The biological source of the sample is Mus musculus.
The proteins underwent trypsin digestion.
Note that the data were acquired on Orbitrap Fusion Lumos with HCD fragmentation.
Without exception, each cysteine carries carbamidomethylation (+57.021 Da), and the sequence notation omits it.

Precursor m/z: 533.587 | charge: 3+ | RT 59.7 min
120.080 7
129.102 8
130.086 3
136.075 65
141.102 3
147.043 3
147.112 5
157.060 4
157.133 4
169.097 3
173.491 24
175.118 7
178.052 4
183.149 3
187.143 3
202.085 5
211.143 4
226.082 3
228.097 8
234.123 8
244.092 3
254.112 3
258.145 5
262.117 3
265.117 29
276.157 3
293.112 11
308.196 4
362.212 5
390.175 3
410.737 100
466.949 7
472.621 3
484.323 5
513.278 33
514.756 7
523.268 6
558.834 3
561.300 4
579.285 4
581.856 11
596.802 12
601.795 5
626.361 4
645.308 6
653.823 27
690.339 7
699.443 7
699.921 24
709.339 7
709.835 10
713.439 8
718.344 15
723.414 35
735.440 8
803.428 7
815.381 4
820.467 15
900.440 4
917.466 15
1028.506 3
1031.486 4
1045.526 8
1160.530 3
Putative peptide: YENFQNLEREEK - near certain, 99%
PTMs: none
Formula: C69H103N19O25
Monoisotopic mass: 1597.7372 Da
Share of listed intensity explained: 49%
Cleavages seen: 10 of 11
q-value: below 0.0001
Protein match: Macrophage galactose N-acetyl-galactosamine specific lectin 2 (Mgl2, A9XX86)
Taxon: Mus musculus
Neutral mass: 1597.739 Da
Residues whose order the peaks leave open: R9-E10
Fragment assignments:
  120.080 Imm-F
  129.102 y1-H2O
  130.086 y1-NH3
  136.075 Imm-Y
  147.112 y1
  226.082 EN-H2O internal
  234.123 NF-CO internal
  244.092 EN internal
  258.145 y2-H2O
  262.117 NF internal
  265.117 a2
  276.157 y2
  293.112 b2
  390.175 NFQ internal
  513.278 NLER internal
  514.756 y8-NH3 2+
  523.268 y8 2+
  561.300 y4
  596.802 y9 2+
  645.308 y10-NH3 2+
  653.823 y10 2+
  690.339 y5
  709.339 y11-H2O 2+
  709.835 y11-NH3 2+
  718.344 y11 2+
  803.428 y6
  900.440 y7-NH3
  917.466 y7
  1028.506 y8-NH3
  1045.526 y8